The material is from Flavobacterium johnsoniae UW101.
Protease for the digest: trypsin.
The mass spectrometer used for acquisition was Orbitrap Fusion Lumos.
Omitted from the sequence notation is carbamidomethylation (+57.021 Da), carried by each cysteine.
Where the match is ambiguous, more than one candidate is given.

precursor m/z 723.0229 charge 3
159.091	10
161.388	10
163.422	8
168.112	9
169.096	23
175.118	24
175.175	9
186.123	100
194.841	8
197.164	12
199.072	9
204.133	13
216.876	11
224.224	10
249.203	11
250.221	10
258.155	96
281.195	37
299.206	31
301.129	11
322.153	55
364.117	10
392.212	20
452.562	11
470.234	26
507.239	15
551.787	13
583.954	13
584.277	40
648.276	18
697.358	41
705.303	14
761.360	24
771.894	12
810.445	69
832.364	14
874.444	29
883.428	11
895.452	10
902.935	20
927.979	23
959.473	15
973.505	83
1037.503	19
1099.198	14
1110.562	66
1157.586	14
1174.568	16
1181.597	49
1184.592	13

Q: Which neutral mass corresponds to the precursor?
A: That works out to 2166.047 Da: (m/z − 1.00728) × 3.

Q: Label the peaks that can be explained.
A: y1 +R at 175.118 | y2 +M[Oxidation] at 322.153 | y5 +NPD at 648.276 | y6 +I at 761.360 | y7 +L at 874.444 | y8 +Y at 1037.503 | y9 +H at 1174.568 | b2 +GK at 186.123 | b3 +L at 299.206 | y2-CH4SO at 258.155 | y4-CH4SO at 470.234 | y5-CH4SO at 584.277 | y6-CH4SO at 697.358 | y7-CH4SO at 810.445 | y8-CH4SO at 973.505 | y9-CH4SO at 1110.562 | y10-CH4SO at 1181.597 | b2-H2O at 168.112 | b2-NH3 at 169.096 | b3-H2O at 281.195 | int(DTM[Oxidation]) at 364.117

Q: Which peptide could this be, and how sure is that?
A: GKLFDTM[Oxidation]IAHYLINPDM[Oxidation]R
Assignment confidence: 0.99
Runners-up: n/a